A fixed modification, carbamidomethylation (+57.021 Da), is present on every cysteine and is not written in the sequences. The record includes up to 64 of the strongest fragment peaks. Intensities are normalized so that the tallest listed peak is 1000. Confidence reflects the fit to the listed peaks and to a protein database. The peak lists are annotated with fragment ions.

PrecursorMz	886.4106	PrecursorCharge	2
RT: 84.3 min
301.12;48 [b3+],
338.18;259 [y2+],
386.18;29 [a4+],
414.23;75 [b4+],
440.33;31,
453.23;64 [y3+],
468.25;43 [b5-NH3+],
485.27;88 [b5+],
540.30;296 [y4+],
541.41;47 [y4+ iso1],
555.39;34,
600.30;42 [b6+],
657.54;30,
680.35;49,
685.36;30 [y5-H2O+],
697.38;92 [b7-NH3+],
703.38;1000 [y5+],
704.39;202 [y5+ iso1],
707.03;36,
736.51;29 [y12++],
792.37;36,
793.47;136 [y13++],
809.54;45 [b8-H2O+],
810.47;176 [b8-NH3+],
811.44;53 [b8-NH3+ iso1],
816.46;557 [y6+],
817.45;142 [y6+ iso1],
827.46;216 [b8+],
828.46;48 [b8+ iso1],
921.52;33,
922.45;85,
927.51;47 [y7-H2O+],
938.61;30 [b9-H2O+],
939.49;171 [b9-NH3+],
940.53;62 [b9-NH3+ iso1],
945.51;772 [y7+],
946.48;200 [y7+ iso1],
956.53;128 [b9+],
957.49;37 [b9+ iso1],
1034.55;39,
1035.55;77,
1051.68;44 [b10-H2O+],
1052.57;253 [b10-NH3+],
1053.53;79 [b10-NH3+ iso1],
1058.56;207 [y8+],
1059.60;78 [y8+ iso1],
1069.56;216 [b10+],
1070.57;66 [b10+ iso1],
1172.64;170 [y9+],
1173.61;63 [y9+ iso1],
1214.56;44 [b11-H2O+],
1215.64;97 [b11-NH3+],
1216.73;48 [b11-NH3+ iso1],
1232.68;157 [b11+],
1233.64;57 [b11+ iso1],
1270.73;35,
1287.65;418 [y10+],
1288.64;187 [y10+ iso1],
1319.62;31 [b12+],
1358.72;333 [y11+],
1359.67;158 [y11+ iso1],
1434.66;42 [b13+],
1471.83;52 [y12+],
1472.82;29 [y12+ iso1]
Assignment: DANLADNLEIYSDYR [very high, 99%]
Mods: none
Molecular formula: C76H114N20O29
Monoisotopic mass: 1770.8061 Da
Share of listed intensity explained: 94%
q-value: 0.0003
Source protein: Thiol peroxidase, putative (tpx, Q601B9)
Precursor neutral mass: 1770.807 Da

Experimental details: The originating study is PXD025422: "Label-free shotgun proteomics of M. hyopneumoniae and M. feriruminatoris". Organisms in this study: Mesomycoplasma hyopneumoniae 232 and Mycoplasma feriruminatoris. Sample details: strain: 232; material: cells; medium: Hayflick medium without glucose with 0.5% sodium pyruvate; time: 48 h growth. Digestion was done with trypsin. Note that the data were acquired on LTQ Orbitrap Velos with CID fragmentation. MS2 resolution: low (0.5 m/z tolerance).